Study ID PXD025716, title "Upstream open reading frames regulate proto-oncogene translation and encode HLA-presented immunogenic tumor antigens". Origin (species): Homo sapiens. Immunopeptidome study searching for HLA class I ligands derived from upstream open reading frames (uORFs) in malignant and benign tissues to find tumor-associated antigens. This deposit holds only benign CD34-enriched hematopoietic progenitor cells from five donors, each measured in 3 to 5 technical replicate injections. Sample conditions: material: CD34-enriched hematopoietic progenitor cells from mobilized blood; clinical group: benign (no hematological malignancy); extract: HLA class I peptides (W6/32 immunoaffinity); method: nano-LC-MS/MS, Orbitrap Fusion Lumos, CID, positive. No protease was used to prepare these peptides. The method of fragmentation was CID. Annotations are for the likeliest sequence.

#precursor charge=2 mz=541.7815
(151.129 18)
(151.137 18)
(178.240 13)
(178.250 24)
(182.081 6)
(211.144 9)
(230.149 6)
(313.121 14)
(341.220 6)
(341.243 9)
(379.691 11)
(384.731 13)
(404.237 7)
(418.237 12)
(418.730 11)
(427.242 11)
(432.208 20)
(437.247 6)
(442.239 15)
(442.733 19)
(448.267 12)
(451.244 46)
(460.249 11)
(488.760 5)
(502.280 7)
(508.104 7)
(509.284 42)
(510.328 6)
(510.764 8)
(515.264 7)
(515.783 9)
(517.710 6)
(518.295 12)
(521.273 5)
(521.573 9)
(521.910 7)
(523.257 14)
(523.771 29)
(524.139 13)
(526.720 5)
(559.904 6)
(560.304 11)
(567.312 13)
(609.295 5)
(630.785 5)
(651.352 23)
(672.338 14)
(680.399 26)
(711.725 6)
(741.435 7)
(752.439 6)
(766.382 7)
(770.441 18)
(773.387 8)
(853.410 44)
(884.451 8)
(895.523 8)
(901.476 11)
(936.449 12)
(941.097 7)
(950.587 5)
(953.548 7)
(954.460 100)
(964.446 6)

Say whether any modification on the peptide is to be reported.
No.

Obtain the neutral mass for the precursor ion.
That works out to 1081.548 Da: (m/z − 1.00728) × 2.

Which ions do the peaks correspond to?
182.081: y1 +Y | 313.121: y2 +M | 523.257: y4 +PL | 651.352: y5 +K | 766.382: y6 +D | 853.410: y7 +S | 954.460: y8 +T | 230.149: b2 +KT | 432.208: b4 +SD | 560.304: b5 +K | 770.441: b7 +PL | 901.476: b8 +M | 451.244: b8 2+ | 936.449: y8-H2O | 884.451: b8-NH3 | 442.239: b8-H2O 2+ | 442.733: b8-NH3 2+ | 211.144: internal-PL

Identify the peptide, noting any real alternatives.
KTSDKPLMY - 99%

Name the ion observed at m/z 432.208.
m/z 432.208 represents b4, namely the first 4 residues (KTSD), charge 1+.